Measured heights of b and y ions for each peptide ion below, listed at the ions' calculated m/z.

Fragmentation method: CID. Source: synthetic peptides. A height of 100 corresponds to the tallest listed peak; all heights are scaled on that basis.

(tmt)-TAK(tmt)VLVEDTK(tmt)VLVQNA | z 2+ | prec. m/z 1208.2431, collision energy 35
x=993.134 y=100 "b12 2+"
x=1106.698 y=67 "b14 2+"
x=1163.719 y=67 "b15 2+"
x=1042.669 y=59 "b13 2+"
x=1043.138 y=53 "y15 2+"
x=1314.803 y=53 "b8"
x=936.592 y=48 "b11 2+"
x=887.058 y=42 "b10 2+"
x=1101.683 y=41 "y8"
x=1070.734 y=21 "b6"
x=971.665 y=20 "b5"
x=858.581 y=18 "b4"
x=759.513 y=16 "b3"
x=1345.752 y=9 "y10"
x=1444.821 y=6 "y11"
x=1557.905 y=6 "y12"
x=1656.973 y=4 "y13"
x=1000.635 y=3 "y7"
x=1007.619 y=3 "y14 2+"
x=1415.851 y=3 "b9"
x=1872.177 y=3 "b11"
x=657.905 y=2 "b8 2+"
x=1216.710 y=2 "y9"
x=1773.109 y=2 "b10"
x=402.255 y=1 "b2"
x=643.377 y=1 "y6"
x=673.380 y=1 "y10 2+"
x=1985.261 y=1 "b12"

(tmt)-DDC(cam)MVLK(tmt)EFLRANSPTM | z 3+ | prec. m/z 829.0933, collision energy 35
x=1165.567 y=100 "y10"
x=1013.528 y=78 "y15 2+"
x=725.378 y=64 "b8 2+"
x=660.856 y=51 "b7 2+"
x=460.224 y=47 "b2"
x=1071.041 y=47 "y16 2+"
x=798.912 y=44 "b9 2+"
x=1069.561 y=38 "b14 2+"
x=855.454 y=33 "b10 2+"
x=1026.045 y=33 "b13 2+"
x=345.197 y=29 "b1"
x=818.458 y=29 "y12 2+"
x=1036.524 y=27 "y9"
x=761.916 y=24 "y11 2+"
x=751.295 y=22 "b4"
x=776.372 y=22 "y7"
x=850.364 y=22 "b5"
x=933.513 y=20 "y14 2+"
x=889.456 y=18 "y8"
x=963.448 y=16 "b6"
x=348.159 y=13 "y3"
x=969.023 y=11 "b12 2+"
x=620.255 y=9 "b3"
x=867.992 y=9 "y13 2+"
x=1168.611 y=7 "b16 2+"
x=435.191 y=4 "y4"
x=1320.706 y=4 "b7"
x=1522.825 y=4 "y11"
x=251.106 y=2 "y2"
x=583.287 y=2 "y10 2+"
x=1118.087 y=2 "b15 2+"
x=1635.909 y=2 "y12"

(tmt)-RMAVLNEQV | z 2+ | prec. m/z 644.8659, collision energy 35
x=586.326 y=100 "b8 2+"
x=522.297 y=47 "b7 2+"
x=457.776 y=11 "b6 2+"
x=1043.587 y=10 "b7"
x=687.417 y=9 "b4"
x=800.501 y=9 "b5"
x=914.544 y=6 "b6"
x=588.349 y=5 "b3"
x=400.754 y=4 "b5 2+"
x=344.212 y=3 "b4 2+"
x=386.271 y=3 "b1"
x=246.145 y=2 "y2"
x=489.230 y=2 "y4"
x=602.314 y=2 "y5"
x=772.420 y=2 "y7"
x=517.312 y=1 "b2"
x=701.383 y=1 "y6"

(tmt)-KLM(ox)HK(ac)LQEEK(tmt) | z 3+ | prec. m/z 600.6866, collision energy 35
x=463.278 y=100 "b5 2+"
x=583.849 y=92 "b7 2+"
x=519.820 y=83 "b6 2+"
x=591.838 y=77 "y7 2+"
x=875.504 y=58 "y5"
x=762.419 y=46 "y4"
x=376.276 y=44 "y1"
x=634.361 y=40 "y3"
x=505.318 y=34 "y2"
x=648.371 y=27 "b8 2+"
x=755.444 y=15 "b4"
x=523.308 y=14 "y6 2+"
x=665.355 y=14 "y8 2+"
x=712.892 y=14 "b9 2+"
x=618.385 y=13 "b3"
x=1045.609 y=13 "y6"
x=471.349 y=11 "b2"
x=378.225 y=9 "b4 2+"
x=317.684 y=5 "y3 2+"
x=721.897 y=5 "y9 2+"
x=188.642 y=4 "y1 2+"
x=381.713 y=3 "y4 2+"
x=438.255 y=3 "y5 2+"
x=358.265 y=2 "b1"
x=1038.633 y=2 "b6"
x=236.178 y=1 "b2 2+"
x=253.163 y=1 "y2 2+"
x=925.549 y=1 "b5"
x=1182.668 y=1 "y7"

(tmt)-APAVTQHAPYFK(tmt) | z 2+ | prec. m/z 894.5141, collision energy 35
x=783.460 y=100 "y4"
x=744.414 y=64 "y11 2+"
x=1005.568 y=44 "b8"
x=854.497 y=39 "y5"
x=934.531 y=28 "b7"
x=991.556 y=24 "y6"
x=1487.821 y=23 "y11"
x=1220.662 y=20 "y8"
x=797.472 y=17 "b6"
x=568.366 y=14 "b4"
x=376.276 y=9 "y1"
x=301.207 y=8 "b1"
x=523.344 y=8 "y2"
x=469.297 y=7 "b3"
x=669.413 y=7 "b5"
x=1102.621 y=7 "b9"
x=1412.752 y=7 "b11"
x=686.407 y=4 "y3"
x=706.880 y=4 "b11 2+"
x=1119.615 y=4 "y7"
x=1265.684 y=3 "b10"
x=1319.731 y=3 "y9"
x=503.288 y=2 "b8 2+"
x=610.835 y=2 "y8 2+"
x=398.260 y=1 "b2"
x=467.769 y=1 "b7 2+"
x=633.346 y=1 "b10 2+"
x=660.369 y=1 "y9 2+"

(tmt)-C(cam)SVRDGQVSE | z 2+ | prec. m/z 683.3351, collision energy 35
x=424.218 y=100 "b5 2+"
x=516.758 y=79 "b7 2+"
x=566.293 y=72 "b8 2+"
x=609.809 y=65 "b9 2+"
x=976.469 y=37 "y9"
x=576.301 y=32 "b3"
x=847.429 y=29 "b5"
x=390.201 y=17 "b1"
x=477.233 y=17 "b2"
x=1032.509 y=13 "b7"
x=790.369 y=12 "y7"
x=889.437 y=12 "y8"
x=235.092 y=9 "y2"
x=634.268 y=9 "y6"
x=1131.578 y=9 "b8"
x=452.729 y=8 "b6 2+"
x=732.402 y=7 "b4"
x=904.451 y=5 "b6"
x=334.161 y=4 "y3"
x=519.241 y=4 "y5"
x=462.219 y=3 "y4"

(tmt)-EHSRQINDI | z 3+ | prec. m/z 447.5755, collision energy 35
x=605.312 y=100 "b8 2+"
x=547.799 y=22 "b7 2+"
x=490.777 y=12 "b6 2+"
x=247.129 y=5 "y2"
x=248.639 y=4 "b2 2+"
x=361.172 y=2 "y3"
x=370.206 y=2 "b4 2+"
x=434.235 y=2 "b5 2+"
x=132.102 y=1 "y1"
x=359.213 y=1 "b1"
x=491.757 y=1 "y8 2+"
x=496.272 y=1 "b2"

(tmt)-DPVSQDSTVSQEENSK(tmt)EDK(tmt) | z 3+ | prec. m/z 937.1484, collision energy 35
x=1233.124 y=100 "y18 2+"
x=1217.585 y=77 "b18 2+"
x=970.005 y=67 "y13 2+"
x=871.436 y=45 "b6"
x=376.276 y=34 "y1"
x=345.197 y=32 "b1"
x=826.431 y=27 "y10 2+"
x=1135.063 y=24 "y16 2+"
x=589.843 y=16 "y6 2+"
x=654.364 y=14 "y7 2+"
x=1160.071 y=13 "b17 2+"
x=541.318 y=12 "b3"
x=1027.518 y=12 "y14 2+"
x=875.965 y=9 "y11 2+"
x=1158.584 y=9 "b9"
x=491.303 y=8 "y2"
x=718.885 y=7 "y8 2+"
x=1095.550 y=7 "b16 2+"
x=620.345 y=6 "y3"
x=756.409 y=6 "b5"
x=1059.516 y=6 "b8"
x=1178.678 y=6 "y6"
x=1651.854 y=6 "y10"
x=532.821 y=5 "y5 2+"
x=1064.635 y=5 "y5"
x=1307.721 y=5 "y7"
x=1502.717 y=5 "b12"
x=1564.822 y=5 "y9"
x=628.350 y=4 "b4"
x=782.915 y=4 "y9 2+"
x=958.468 y=4 "b7"
x=1091.547 y=4 "y15 2+"
x=1436.763 y=4 "y8"
x=1631.760 y=4 "b13"
x=442.250 y=3 "b2"
x=489.305 y=3 "y4 2+"
x=926.489 y=3 "y12 2+"
x=977.603 y=3 "y4"
x=1245.616 y=3 "b10"
x=1184.598 y=2 "y17 2+"
x=1373.675 y=2 "b11"

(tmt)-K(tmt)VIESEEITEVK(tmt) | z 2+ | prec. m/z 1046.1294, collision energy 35
x=587.428 y=100 "b1"
x=928.623 y=93 "b4"
x=1273.740 y=79 "b7"
x=1163.636 y=75 "y8"
x=376.276 y=73 "y1"
x=475.344 y=67 "y2"
x=799.581 y=67 "b3"
x=705.434 y=64 "y4"
x=1616.915 y=63 "b10"
x=686.497 y=62 "b2"
x=1715.983 y=60 "b11"
x=637.374 y=57 "b7 2+"
x=1504.831 y=57 "y11"
x=1386.824 y=54 "b8"
x=808.961 y=50 "b10 2+"
x=1292.678 y=49 "y9"
x=1405.762 y=49 "y10"
x=1144.698 y=44 "b6"
x=818.518 y=42 "y5"
x=947.561 y=41 "y6"
x=693.916 y=30 "b8 2+"
x=604.387 y=26 "y3"
x=1015.655 y=23 "b5"
x=1487.872 y=23 "b9"
x=858.495 y=18 "b11 2+"
x=744.440 y=17 "b9 2+"
x=1076.604 y=14 "y7"
x=572.853 y=6 "b6 2+"
x=474.284 y=4 "y6 2+"
x=703.385 y=4 "y10 2+"
x=752.919 y=2 "y11 2+"

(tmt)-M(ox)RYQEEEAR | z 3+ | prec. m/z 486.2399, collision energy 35
x=606.282 y=100 "b7 2+"
x=246.156 y=75 "y2"
x=641.800 y=33 "b8 2+"
x=504.241 y=32 "y4"
x=541.761 y=29 "b6 2+"
x=633.284 y=25 "y5"
x=175.119 y=23 "y1"
x=375.199 y=16 "y3"
x=412.718 y=13 "b4 2+"
x=540.757 y=12 "y8 2+"
x=381.175 y=9 "y6 2+"
x=462.707 y=7 "y7 2+"
x=267.157 y=6 "b2 2+"
x=377.206 y=4 "b1"
x=924.406 y=4 "y7"
x=317.146 y=3 "y5 2+"
x=348.689 y=3 "b3 2+"
x=533.307 y=3 "b2"
x=761.342 y=3 "y6"

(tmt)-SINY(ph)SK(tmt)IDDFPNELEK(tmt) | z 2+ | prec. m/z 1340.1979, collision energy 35
x=1105.609 y=100 "y7"
x=1574.787 y=66 "b9"
x=1220.636 y=46 "y8"
x=1459.760 y=43 "b8"
x=958.541 y=26 "y6"
x=1088.042 y=16 "b14 2+"
x=1721.855 y=12 "b10"
x=618.402 y=8 "y3"
x=1231.649 y=8 "b6"
x=1152.564 y=5 "b15 2+"
x=1448.747 y=5 "y10"
x=747.445 y=4 "y4"
x=861.488 y=4 "y5"
x=1125.558 y=4 "y14 2+"
x=505.318 y=3 "y2"
x=787.359 y=3 "b4"
x=1182.100 y=3 "y15 2+"
x=544.329 y=2 "b3"
x=730.384 y=2 "b8 2+"
x=874.391 y=2 "b5"
x=1031.500 y=2 "b13 2+"
x=1068.537 y=2 "y13 2+"
x=1344.733 y=2 "b7"
x=1893.037 y=2 "y12"
x=376.276 y=1 "y1"
x=947.022 y=1 "y12 2+"
x=1806.005 y=1 "y11"
x=1932.951 y=1 "b12"